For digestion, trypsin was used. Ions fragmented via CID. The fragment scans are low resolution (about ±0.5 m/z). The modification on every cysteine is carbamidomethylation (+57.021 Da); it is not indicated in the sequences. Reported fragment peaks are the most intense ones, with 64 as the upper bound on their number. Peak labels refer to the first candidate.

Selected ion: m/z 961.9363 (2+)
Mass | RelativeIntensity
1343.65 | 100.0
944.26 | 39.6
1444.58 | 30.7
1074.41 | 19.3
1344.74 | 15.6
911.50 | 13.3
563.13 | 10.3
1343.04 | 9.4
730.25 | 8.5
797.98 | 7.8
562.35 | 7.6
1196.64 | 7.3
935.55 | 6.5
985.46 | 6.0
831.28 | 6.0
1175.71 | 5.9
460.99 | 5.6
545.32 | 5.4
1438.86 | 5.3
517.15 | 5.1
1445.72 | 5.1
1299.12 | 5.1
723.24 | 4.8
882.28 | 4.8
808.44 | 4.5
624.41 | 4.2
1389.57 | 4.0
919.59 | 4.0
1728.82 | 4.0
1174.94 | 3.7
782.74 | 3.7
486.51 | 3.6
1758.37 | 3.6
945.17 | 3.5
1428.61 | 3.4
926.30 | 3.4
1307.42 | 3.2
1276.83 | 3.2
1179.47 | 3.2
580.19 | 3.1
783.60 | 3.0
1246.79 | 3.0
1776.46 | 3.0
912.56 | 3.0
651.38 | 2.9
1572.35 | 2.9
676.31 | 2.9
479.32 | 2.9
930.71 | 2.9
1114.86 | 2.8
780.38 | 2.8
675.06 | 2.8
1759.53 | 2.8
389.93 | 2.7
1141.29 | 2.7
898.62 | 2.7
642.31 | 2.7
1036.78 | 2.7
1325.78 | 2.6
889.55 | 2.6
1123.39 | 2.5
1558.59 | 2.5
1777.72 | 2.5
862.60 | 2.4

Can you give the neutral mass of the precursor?
Result 1921.858 Da; calc: (m/z − 1.00728) × 2.

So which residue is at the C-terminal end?
The residue is lysine (K).

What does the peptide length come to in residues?
18 residues in total.

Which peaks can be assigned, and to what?
1343.65 y13
1444.58 y14
1074.41 y10
1344.74 y13 13C
911.50 y9
563.13 b5-NH3
730.25 b7-H2O
831.28 b8-H2O
1175.71 y11
460.99 b4-H2O
1445.72 y14 13C
624.41 y6
580.19 b5
912.56 y9 13C
479.32 b4
1141.29 b10
1123.39 b10-H2O
1558.59 b15

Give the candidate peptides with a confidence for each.
CNGFTPATYESASTAAFK, probability 99%

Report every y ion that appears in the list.
y6, y9, y10, y11, y13 and y14.

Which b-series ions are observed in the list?
b4, b5, b10 and b15.